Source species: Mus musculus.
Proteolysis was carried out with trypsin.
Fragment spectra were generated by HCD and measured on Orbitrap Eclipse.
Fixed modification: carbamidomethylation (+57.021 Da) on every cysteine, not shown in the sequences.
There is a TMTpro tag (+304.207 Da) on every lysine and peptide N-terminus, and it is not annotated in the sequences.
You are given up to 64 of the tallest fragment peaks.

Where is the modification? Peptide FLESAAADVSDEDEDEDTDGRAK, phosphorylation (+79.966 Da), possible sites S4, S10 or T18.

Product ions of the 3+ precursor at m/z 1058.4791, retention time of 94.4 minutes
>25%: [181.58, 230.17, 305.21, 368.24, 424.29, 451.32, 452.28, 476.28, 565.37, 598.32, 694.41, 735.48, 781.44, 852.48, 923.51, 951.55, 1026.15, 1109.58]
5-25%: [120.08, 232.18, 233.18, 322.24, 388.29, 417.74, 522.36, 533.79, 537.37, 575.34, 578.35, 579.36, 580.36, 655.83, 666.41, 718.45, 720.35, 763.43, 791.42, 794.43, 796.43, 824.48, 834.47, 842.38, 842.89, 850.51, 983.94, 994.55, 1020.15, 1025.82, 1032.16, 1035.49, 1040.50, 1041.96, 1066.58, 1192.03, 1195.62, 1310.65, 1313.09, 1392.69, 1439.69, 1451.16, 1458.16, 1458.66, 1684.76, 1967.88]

S10 is the modified position, so the peptide reads FLESAAADVS[Phospho]DEDEDEDTDGRAK. Take b5 at 852.48, b6 at 923.51 and b8 at 1109.58: this evidence fits S10 and not S4. For y6^2 at 476.28, y8^2 at 598.32 and y6 at 951.55, S10 gives a match and placement on T18 gives none.

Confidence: 99%
Ions assigned: {"imm. F": 120.08, "whole tag": 305.21, "y4^2": 368.24, "a1": 424.29, "y1": 451.32, "b1": 452.28, "y6^2": 476.28, "y2": 522.36, "y7^2": 533.79, "a2": 537.37, "b2": 565.37, "y8^2": 598.32, "y9^2": 655.83, "a3": 666.41, "b3": 694.41, "y4-17": 718.45, "y10^2": 720.35, "y4": 735.48, "b4-18": 763.43, "b4": 781.44, "a5": 824.48, "b5-18": 834.47, "y12^2": 842.38, "y12^2 13C": 842.89, "y5": 850.51, "b5": 852.48, "b6": 923.51, "y6": 951.55, "y15-98^2": 983.94, "b7": 994.55, "precursor-98^3": 1025.82, "y7": 1066.58, "b8": 1109.58, "y8": 1195.62, "y9": 1310.65, "b11-98": 1392.69, "y10": 1439.69}